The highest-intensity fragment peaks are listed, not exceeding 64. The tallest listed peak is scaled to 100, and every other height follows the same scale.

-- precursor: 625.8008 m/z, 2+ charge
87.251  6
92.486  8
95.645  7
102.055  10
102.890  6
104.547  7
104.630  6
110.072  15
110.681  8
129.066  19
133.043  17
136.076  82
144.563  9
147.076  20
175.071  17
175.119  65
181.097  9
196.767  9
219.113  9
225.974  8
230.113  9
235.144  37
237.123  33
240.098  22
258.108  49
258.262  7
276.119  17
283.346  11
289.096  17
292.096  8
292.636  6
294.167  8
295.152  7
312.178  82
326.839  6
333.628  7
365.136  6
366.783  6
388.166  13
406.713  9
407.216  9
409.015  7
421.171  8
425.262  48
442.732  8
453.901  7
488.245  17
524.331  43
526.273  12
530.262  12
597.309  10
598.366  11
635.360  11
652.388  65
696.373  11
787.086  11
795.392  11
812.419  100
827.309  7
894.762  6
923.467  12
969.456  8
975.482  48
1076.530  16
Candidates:
  SSTYC[Carbamidomethyl]QVIHR - 99%
Chemical formula: C52H83N17O17S; Theoretical neutral mass: 1249.5874 Da; Precursor mass error: -0.2 ppm; Share of listed intensity explained: 66%; Cleavages seen: 8 of 9; Protein's organism: Dicentrarchus labrax; Measured neutral mass: 1249.587 Da; Residues whose order the peaks leave open: none
Identified fragments: 812.419: y6; 136.076: Imm-Y; 312.178: y2; 175.119: y1; 652.388: y5; 258.108: b3-H2O; 425.262: y3; 975.482: y7; 524.331: y4; 147.076: a2; 276.119: b3; 175.071: b2; 488.245: y7^2; 133.043: Imm-C(cam); 289.096: int C[Carbamidomethyl]Q; 1076.530: y8; 110.072: Imm-H; 388.166: int C[Carbamidomethyl]QV; 635.360: y5-NH3; 795.392: y6-NH3; 406.713: y6^2; 421.171: b4-H2O; 294.167: y2-H2O; 295.152: y2-NH3

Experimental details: Sample from Dicentrarchus labrax. Recorded for this sample: material: liver; time: 85 days of feeding. The protease here was trypsin. The instrument used was Q Exactive.